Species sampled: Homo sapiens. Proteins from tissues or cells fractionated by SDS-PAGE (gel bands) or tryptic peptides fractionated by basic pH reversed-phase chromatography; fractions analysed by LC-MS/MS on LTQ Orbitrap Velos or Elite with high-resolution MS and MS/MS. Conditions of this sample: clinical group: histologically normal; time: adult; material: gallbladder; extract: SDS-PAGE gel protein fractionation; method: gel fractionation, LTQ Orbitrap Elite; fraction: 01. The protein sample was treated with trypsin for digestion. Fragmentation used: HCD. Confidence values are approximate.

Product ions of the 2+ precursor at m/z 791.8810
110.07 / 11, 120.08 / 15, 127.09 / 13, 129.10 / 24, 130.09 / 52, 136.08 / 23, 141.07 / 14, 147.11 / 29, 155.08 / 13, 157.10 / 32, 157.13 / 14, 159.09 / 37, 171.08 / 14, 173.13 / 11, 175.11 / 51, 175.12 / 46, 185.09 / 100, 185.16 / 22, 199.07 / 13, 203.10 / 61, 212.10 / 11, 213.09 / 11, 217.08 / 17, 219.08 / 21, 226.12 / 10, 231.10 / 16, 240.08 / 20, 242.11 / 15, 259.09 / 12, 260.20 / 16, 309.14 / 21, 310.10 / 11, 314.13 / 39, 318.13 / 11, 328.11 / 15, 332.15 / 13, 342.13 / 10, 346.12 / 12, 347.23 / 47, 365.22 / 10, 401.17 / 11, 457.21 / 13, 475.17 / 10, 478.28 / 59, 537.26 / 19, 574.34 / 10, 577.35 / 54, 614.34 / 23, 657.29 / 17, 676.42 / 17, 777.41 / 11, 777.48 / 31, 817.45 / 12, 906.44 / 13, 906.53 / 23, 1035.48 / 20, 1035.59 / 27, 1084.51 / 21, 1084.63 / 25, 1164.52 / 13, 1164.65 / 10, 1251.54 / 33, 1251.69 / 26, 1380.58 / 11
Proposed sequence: TTESQ[+0.9840]EETVVMSLK - 0.98
Chemical formula: C65H111N15O28S | Theoretical neutral mass: 1581.7444 Da | Bond coverage: 6 of 13 | Species: Homo sapiens | Observed mass: 1581.747 Da | Order not fixed by the main ion series: S4-V10
Identified fragments: 147.11 -> y1; 260.20 -> y2; 347.23 -> y3; 478.28 -> y4; 203.10 -> b2; 332.15 -> b3; 129.10 -> y1-H2O; 130.09 -> y1-NH3; 185.09 -> b2-H2O; 314.13 -> b3-H2O; 401.17 -> b4-H2O; 175.11 -> a2; 318.13 -> internal TES; 328.11 -> internal ESQ[+0.9840]-H2O; 346.12 -> internal ESQ[+0.9840]